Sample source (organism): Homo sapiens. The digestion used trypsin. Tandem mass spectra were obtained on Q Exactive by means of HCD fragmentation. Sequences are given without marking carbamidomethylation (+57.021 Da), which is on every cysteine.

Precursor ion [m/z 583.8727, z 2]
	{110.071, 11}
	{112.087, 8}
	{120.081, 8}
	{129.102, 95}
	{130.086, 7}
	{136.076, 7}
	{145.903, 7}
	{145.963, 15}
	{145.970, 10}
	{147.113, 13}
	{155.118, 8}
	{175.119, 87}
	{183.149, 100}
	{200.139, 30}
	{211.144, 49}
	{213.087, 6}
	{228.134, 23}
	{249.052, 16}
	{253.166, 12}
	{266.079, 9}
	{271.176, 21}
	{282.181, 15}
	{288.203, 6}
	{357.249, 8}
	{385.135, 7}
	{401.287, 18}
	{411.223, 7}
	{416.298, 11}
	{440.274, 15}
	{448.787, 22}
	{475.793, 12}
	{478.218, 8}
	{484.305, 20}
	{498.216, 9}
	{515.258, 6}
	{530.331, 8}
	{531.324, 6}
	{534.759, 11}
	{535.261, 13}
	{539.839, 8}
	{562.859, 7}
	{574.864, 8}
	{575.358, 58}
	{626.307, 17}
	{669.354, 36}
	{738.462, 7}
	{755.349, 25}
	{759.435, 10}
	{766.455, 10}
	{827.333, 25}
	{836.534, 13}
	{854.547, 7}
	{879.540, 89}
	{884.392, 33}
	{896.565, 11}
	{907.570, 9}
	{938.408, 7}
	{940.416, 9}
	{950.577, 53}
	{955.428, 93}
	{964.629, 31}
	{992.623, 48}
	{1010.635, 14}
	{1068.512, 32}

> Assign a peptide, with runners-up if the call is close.
AKAPLRELLR
Confidence: 99%
Alternatives: none close

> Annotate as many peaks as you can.
112.087 -> immonium R-NH3, 175.119 -> y1, 200.139 -> b2, 253.166 -> b3-H2O, 271.176 -> b3, 282.181 -> int APL, 288.203 -> y2, 401.287 -> y3, 440.274 -> b8^2, 448.787 -> y7^2, 475.793 -> y8-NH3^2, 484.305 -> y8^2, 530.331 -> y4, 539.839 -> y9-NH3^2, 574.864 -> precursor-H2O^2, 575.358 -> precursor-NH3^2, 738.462 -> a7, 766.455 -> b7, 879.540 -> b8, 896.565 -> y7, 950.577 -> y8-NH3, 964.629 -> a9, 992.623 -> b9

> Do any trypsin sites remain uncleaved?
Cleavage did not occur after K2 and R6; the total is 2.